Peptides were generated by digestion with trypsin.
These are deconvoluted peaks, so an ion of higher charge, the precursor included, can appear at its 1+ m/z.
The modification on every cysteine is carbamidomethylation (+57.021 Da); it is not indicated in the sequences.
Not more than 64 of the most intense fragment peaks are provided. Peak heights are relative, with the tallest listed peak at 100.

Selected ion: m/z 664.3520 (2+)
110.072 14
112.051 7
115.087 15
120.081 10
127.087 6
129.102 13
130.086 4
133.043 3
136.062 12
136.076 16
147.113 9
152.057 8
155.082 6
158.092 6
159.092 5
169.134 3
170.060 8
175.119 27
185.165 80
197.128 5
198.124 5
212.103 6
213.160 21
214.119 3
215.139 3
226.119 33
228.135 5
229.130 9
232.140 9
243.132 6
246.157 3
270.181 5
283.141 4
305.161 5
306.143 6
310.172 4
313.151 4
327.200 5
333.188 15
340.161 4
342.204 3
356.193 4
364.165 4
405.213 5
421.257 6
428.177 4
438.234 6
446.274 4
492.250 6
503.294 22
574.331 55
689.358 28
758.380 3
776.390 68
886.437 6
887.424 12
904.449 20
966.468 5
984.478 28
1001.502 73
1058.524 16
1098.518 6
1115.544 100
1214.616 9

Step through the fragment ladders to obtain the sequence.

Given a precursor m/z of 664.3520 and a charge of 2+, the neutral mass equals 1326.689 Da.

y ladder from the C-terminus, baseline water + proton = 19.018:
y1 175.119: +156.101 = R
y2 232.140: +57.021 = G
y3 333.188: +101.048 = T
y4 446.274: +113.086 = L/I
y5 503.294: +57.020 = G
y6 574.331: +71.037 = A
y7 689.358: +115.027 = D
y8 776.390: +87.032 = S
y9 904.449: +128.059 = Q
y10 1001.502: +97.053 = P
y11 1058.524: +57.022 = G
y12 1115.544: +57.020 = G
y13 1214.616: +99.072 = V
Last y ion to MH+: 113.08 = L/I

From the N-terminus, the b series, with one proton (1.007) as its origin:
b2 213.160: +212.153 = possibly L/I + V
b3 270.181: +57.021 = G
b4 327.200: +57.019 = G

The matched sequence, IVGGPQSDAGLTGR, has a theoretical mass of 1326.689 Da. The ladders do not distinguish L from I.

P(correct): 99%
Peak annotations: y12 = 1115.544, a2 = 185.165, y10 = 1001.502, y8 = 776.390, y6 = 574.331, int(PQ) = 226.119, y10-NH3 = 984.478, y7 = 689.358, y1 = 175.119, y5 = 503.294, b2 = 213.160, y9 = 904.449, y11 = 1058.524, y3 = 333.188, y9-NH3 = 887.424, y2 = 232.140, y13 = 1214.616, int(GP-CO) = 127.087, int(GGP) = 212.103, y12-NH3 = 1098.518, int(GP) = 155.082, y1-NH3 = 158.092, y9-H2O = 886.437, y10-H2O²⁺ = 492.250, b3 = 270.181, b4 = 327.200, int(PQ-CO) = 198.124, int(LT-H2O) = 197.128, int(PQSD) = 428.177, int(GPQ) = 283.141, int(GGPQ) = 340.161, y4 = 446.274, int(PQS) = 313.151, int(LT) = 215.139, int(VGG) = 214.119, y8-H2O = 758.380